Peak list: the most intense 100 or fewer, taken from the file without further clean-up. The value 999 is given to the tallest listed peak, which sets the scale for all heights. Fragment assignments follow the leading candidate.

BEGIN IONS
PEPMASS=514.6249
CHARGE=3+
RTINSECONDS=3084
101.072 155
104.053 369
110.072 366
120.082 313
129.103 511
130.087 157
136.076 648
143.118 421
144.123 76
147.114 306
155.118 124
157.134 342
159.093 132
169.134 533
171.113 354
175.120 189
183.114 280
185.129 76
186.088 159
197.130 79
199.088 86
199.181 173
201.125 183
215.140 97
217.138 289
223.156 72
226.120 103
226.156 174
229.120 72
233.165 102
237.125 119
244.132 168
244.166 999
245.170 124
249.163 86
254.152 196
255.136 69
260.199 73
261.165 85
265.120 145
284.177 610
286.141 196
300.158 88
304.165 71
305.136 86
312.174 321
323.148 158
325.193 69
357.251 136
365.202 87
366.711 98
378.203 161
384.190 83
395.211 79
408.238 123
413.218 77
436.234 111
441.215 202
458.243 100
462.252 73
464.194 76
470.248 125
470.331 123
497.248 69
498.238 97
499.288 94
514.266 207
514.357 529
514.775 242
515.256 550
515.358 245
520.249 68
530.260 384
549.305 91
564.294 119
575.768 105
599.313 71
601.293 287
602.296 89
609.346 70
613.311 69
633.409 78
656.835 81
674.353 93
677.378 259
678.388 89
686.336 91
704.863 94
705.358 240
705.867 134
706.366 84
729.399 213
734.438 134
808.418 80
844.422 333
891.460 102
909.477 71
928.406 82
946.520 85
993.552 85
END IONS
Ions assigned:
147.11 y1+ +K
244.17 y2+ +P
357.25 y3+ +L
470.33 y4+ +L
633.41 y5+ +Y
734.44 y6+ +T
993.55 y9+ +GAM
171.11 b2+ +LG
436.23 b4+ +QH
549.31 b5+ +I
677.38 b7+ +GA
808.42 b8+ +M
909.48 b9+ +T
129.10 y1-H2O+
130.09 y1-NH3+
226.16 y2-H2O+
891.46 b9-H2O+
143.12 a2+
408.24 a4+
323.15 internal GQH
378.20 internal TYL
101.07 Imm-Q
104.05 Imm-M
110.07 Imm-H
136.08 Imm-Y
144.12 a2+ iso1
245.17 y2+ iso1
ID: LGQHIGAMTYLLPK [high, 99%]
Chemical formula: C71H116N18O18S | Calculated monoisotopic mass: 1540.8436 Da | Precursor error: +6.0 ppm | Share of listed intensity explained: 35% | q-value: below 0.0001 | Residues whose order the peaks leave open: L1-G2, Q3-H4, G6-A7

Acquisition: The sample comes from Saccharomyces cerevisiae. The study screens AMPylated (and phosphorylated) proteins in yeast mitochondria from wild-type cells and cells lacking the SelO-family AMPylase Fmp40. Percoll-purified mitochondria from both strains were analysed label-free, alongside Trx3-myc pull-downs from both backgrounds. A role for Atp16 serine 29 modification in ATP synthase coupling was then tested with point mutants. Sample details: material: mitochondria; genotype: wild type; method: Orbitrap Exploris 480, DDA positive mode. The digesting enzyme was trypsin. Note that fragmentation was by HCD.